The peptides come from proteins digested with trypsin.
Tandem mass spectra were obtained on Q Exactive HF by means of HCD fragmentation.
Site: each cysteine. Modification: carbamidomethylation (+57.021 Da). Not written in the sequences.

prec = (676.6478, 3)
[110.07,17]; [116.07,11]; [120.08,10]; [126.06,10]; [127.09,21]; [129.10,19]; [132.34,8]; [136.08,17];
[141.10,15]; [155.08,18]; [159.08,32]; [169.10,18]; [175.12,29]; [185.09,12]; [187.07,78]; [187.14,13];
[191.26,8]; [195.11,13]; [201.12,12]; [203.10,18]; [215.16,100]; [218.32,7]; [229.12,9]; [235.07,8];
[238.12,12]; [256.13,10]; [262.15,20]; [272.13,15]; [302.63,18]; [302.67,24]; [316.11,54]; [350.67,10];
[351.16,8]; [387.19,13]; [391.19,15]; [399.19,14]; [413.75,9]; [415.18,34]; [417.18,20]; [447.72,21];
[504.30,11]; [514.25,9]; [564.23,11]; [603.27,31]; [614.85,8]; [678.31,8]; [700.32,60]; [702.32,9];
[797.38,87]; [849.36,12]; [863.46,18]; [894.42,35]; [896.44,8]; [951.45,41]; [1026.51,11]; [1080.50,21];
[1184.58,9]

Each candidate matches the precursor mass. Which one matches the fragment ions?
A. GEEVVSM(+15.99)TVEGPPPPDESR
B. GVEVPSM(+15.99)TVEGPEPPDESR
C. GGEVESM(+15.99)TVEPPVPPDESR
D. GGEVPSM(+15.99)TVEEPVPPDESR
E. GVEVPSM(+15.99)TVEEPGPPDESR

Which one? A, GEEVVSM(+15.99)TVEGPPPPDESR.

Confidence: very strong
What each peak is:
127.09 int(GP-CO)
155.08 int(GP)
159.08 a2
175.12 y1
187.07 b2
195.11 int(PP)
201.12 int(TV)
229.12 int(EV)
235.07 int(SM(+15.99))
262.15 y2
316.11 b3
350.67 y6++
387.19 a4
391.19 y3
399.19 y7++
415.18 b4
447.72 y8++
514.25 b5
603.27 y5
700.32 y6
797.38 y7
849.36 b8
894.42 y8
951.45 y9
1080.50 y10